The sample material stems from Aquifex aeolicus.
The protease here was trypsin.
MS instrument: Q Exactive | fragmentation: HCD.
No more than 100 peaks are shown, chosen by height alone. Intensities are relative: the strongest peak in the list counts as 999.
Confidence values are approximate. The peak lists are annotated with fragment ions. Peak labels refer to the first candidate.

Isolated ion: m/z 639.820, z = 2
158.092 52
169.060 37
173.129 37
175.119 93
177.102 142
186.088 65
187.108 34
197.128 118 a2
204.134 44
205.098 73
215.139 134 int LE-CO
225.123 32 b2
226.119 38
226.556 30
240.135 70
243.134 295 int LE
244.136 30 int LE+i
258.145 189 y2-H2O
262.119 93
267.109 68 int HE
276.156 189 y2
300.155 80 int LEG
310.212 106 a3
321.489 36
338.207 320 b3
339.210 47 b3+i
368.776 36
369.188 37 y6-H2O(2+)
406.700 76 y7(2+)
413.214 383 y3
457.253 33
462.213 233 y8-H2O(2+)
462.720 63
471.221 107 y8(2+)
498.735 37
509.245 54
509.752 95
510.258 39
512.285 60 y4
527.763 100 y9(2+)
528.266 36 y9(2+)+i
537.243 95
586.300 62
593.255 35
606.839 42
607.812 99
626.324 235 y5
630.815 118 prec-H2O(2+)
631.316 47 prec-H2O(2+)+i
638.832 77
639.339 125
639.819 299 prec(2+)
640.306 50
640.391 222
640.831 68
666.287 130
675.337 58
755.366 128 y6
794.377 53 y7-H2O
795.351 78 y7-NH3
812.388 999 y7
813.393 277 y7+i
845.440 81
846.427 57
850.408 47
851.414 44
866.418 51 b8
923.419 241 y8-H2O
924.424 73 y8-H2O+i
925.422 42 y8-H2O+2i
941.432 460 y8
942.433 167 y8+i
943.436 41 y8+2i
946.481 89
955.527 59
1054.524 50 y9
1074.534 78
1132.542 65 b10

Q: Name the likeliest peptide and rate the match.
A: [Gln->pyro-Glu]-QLLEGENVHEK
Posterior probability: 99%

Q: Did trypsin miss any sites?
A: There are none.